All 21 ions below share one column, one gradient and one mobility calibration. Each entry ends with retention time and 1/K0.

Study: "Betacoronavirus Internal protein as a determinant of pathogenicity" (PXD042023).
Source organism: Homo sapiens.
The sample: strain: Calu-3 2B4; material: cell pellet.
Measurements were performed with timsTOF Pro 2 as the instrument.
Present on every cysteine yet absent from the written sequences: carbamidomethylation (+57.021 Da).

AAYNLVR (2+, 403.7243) RT 18.9 min; 1/K0 = 0.764
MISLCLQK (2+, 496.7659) RT 32.5 min; 1/K0 = 0.832
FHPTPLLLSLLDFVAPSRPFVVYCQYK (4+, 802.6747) RT 56.3 min; 1/K0 = 0.878
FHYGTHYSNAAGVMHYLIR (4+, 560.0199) RT 34.4 min; 1/K0 = 0.869
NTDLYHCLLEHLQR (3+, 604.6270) RT 42.0 min; 1/K0 = 0.868
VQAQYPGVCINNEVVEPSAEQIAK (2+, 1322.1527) RT 39.9 min; 1/K0 = 1.324
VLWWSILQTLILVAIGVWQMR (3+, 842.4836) RT 58.7 min; 1/K0 = 1.084
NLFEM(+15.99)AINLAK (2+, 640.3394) RT 40.9 min; 1/K0 = 0.953
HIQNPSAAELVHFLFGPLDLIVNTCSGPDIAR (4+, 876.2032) RT 57.8 min; 1/K0 = 0.951
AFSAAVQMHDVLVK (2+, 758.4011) RT 34.9 min; 1/K0 = 1.081
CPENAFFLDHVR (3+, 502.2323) RT 33.7 min; 1/K0 = 0.793
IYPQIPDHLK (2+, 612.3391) RT 29.1 min; 1/K0 = 0.949
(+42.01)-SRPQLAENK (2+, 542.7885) RT 46.0 min; 1/K0 = 0.868
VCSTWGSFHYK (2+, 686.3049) RT 25.7 min; 1/K0 = 0.968
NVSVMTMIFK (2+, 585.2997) RT 45.3 min; 1/K0 = 0.883
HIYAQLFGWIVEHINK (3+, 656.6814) RT 51.5 min; 1/K0 = 0.943
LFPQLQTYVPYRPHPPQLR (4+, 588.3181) RT 40.6 min; 1/K0 = 0.875
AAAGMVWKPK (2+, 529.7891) RT 18.5 min; 1/K0 = 0.883
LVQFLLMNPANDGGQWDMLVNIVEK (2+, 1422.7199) RT 57.6 min; 1/K0 = 1.420
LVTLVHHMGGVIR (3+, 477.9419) RT 26.1 min; 1/K0 = 0.833
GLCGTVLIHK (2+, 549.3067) RT 22.7 min; 1/K0 = 0.888